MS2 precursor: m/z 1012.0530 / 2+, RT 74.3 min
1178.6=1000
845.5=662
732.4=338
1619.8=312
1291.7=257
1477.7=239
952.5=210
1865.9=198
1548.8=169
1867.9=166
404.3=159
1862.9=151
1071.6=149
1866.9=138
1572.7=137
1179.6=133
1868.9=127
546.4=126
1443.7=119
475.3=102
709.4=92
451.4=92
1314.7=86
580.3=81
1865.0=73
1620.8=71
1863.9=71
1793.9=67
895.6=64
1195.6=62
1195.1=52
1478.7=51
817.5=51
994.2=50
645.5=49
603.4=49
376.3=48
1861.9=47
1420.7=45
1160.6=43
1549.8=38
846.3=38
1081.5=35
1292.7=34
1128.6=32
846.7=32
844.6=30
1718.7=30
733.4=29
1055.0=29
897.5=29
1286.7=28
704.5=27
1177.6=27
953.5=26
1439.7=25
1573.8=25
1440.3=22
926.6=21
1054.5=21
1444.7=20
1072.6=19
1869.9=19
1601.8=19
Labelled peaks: 451.4 -> y1, 580.3 -> y2, 709.4 -> y3, 895.6 -> y4, 952.5 -> y5, 1081.5 -> y6, 1178.6 -> y7, 1291.7 -> y8, 1420.7 -> y9, 1477.7 -> y10, 1548.8 -> y11, 1619.8 -> y12, 404.3 -> b1, 475.3 -> b2, 546.4 -> b3, 603.4 -> b4, 732.4 -> b5, 845.5 -> b6, 1071.6 -> b8, 1128.6 -> b9, 1314.7 -> b10, 1443.7 -> b11, 1572.7 -> b12, 1160.6 -> y7-H2O, 1601.8 -> y12-H2O, 376.3 -> a1, 704.5 -> a5, 817.5 -> a6, 1286.7 -> a10, 733.4 -> b5 isotope, 846.3 -> b6 isotope, 953.5 -> y5 isotope, 1072.6 -> b8 isotope, 1179.6 -> y7 isotope, 1292.7 -> y8 isotope, 1444.7 -> b11 isotope, 1478.7 -> y10 isotope, 1549.8 -> y11 isotope, 1573.8 -> b12 isotope, 1620.8 -> y12 isotope
Call: [TMTpro]-VAAGELPEGWEEK[TMTpro]
How sure: very strong, 99%
Not ruled out: -
Mods: a TMTpro tag on the N-terminus and a TMTpro tag on K13 | Share of listed intensity explained: 77% | Cleavages seen: 12 of 12 | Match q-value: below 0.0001 | Protein match: Transketolase (KY5_1859, A0A291Q5W8) | Residues: 349-361 | Measured neutral mass: 2022.091 Da

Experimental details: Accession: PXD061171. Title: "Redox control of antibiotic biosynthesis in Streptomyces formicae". The sample analysed here came from Streptomyces formicae. The protein sample was treated with trypsin for digestion. For these measurements the instrument was Orbitrap Eclipse and fragmentation was done by CID. Fragment m/z values are accurate only to about 0.5.